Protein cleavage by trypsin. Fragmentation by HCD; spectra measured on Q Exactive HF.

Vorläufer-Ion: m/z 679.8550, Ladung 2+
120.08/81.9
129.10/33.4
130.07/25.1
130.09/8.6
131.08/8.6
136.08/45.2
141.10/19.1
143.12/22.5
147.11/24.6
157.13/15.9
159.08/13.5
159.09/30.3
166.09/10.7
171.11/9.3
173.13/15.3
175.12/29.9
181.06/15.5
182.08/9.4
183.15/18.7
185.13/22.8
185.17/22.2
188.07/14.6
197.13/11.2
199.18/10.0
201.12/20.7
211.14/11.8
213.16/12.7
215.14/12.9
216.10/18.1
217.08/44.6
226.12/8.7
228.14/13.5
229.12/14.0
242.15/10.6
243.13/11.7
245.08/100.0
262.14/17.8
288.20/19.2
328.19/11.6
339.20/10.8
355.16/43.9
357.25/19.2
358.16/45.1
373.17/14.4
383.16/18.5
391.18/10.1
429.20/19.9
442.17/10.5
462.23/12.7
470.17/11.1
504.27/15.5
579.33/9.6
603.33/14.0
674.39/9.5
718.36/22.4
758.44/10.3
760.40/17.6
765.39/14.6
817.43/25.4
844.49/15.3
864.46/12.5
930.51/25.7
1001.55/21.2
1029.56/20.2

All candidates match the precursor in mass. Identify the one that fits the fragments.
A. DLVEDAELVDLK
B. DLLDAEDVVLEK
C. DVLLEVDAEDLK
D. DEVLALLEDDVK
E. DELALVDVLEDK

Answer: E
A count of matched b and y ions gives 3 for A, 2 for B, 3 for C, 3 for D and 12 for E.

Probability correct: 0.99
Assignments: b2 at 245.08; b3 at 358.16; a2 at 217.08; y1-18 at 129.10; y8 at 930.51; y7 at 817.43; y1 at 147.11; y6 at 718.36; y9 at 1001.55; b4 at 429.20; y2 at 262.14; y4 at 504.27; y3-18 at 373.17; y5 at 603.33; int(LVD) at 328.19; y3 at 391.18; y1-17 at 130.09